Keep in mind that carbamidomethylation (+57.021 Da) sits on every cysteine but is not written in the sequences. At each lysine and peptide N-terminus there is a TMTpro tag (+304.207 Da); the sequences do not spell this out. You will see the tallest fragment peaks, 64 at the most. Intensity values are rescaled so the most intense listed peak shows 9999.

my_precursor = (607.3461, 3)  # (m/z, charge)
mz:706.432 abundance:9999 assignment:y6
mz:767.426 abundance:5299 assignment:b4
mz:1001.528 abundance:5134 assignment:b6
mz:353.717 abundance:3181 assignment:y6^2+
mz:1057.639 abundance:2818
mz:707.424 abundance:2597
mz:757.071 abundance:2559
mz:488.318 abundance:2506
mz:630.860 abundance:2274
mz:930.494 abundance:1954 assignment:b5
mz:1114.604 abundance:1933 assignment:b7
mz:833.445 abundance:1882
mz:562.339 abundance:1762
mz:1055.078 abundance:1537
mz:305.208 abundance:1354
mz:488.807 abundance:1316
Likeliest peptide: IYEGYALPHAILR - 80%

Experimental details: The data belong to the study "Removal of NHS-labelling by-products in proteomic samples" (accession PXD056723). Species listed for the study: Homo sapiens and Bos taurus. The sample: strain: Expi293; material: cell line tryptic peptides; treatment: Tris quench. The proteins underwent trypsin digestion. The fragmentation method was HCD, and the measurements were made on Orbitrap Ascend.